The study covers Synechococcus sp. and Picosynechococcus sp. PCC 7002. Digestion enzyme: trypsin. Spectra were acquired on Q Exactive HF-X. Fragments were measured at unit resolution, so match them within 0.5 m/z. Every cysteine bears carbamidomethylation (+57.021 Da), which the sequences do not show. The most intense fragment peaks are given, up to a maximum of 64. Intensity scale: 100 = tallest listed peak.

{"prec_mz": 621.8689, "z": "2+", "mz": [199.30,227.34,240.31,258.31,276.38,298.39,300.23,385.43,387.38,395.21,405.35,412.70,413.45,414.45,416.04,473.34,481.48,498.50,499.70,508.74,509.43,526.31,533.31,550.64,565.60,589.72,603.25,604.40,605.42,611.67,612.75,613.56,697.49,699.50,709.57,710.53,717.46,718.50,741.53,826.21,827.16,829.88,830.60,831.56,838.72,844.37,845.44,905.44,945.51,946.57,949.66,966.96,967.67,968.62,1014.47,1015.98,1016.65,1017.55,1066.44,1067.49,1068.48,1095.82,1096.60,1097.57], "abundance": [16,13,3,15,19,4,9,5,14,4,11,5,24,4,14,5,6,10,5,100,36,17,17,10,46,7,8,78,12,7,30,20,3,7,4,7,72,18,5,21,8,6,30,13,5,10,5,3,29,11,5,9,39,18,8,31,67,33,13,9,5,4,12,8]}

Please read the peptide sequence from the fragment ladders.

Neutral precursor mass: 1241.723 Da, from m/z 621.8689 at charge 2+.

y ions: C-terminus first, starting mass water plus a proton (19.018):
y ion 405.35: +386.33 = a gap (residues unknown)
y ion 533.31: +127.96 = K/Q
y ion 604.40: +71.09 = A
y ion 717.46: +113.06 = L/I
y ion 830.60: +113.14 = L/I
y ion 945.51: +114.91 = D
y ion 1016.65: +71.14 = A
From the end of the y ladder to the whole peptide (MH+): 226.08 = a gap that could be E + P, or L/I + L/I

b ladder, starting at 1.007 for a proton, read from the N-terminus:
b2 227.34: +226.33 = a gap that could be E + P, or L/I + L/I
b3 298.39: +71.05 = A
b4 413.45: +115.06 = D
b5 526.31: +112.86 = L/I
b7 710.53: +184.22 = a gap that could be A + L/I, or P + S
b8 838.72: +128.19 = K/Q
b9 967.67: +128.95 = E
b10 1096.60: +128.93 = E
From the end of the b ladder to the whole peptide (MH+, less water): 128.12 = K/Q

From these steps alone: <gap 226.33>ADLLA(K/Q)EE(K/Q). Mass does not tell L from I, so L stands for either.

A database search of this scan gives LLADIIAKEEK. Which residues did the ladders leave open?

Gap 226.33 -> LL (226.168)
The whole peptide comes to 1241.723 Da, against 1241.723 measured.

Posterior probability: 99%
Peaks accounted for: 199.30 is a2, 227.34 is b2, 258.31 is y2-H2O, 298.39 is b3, 385.43 is a4, 395.21 is b4-H2O, 405.35 is y3, 413.45 is b4, 414.45 is b4 isotope, 416.04 is y7++, 473.34 is y8++, 508.74 is y9++, 526.31 is b5, 533.31 is y4, 565.60 is y10++, 604.40 is y5, 605.42 is y5 isotope, 612.75 is prec-H2O++, 699.50 is y6-H2O, 710.53 is b7, 717.46 is y6, 718.50 is y6 isotope, 830.60 is y7, 831.56 is y7 isotope, 838.72 is b8, 945.51 is y8, 946.57 is y8 isotope, 949.66 is b9-H2O, 967.67 is b9, 968.62 is b9 isotope, 1016.65 is y9, 1017.55 is y9 isotope, 1096.60 is b10, 1097.57 is b10 isotope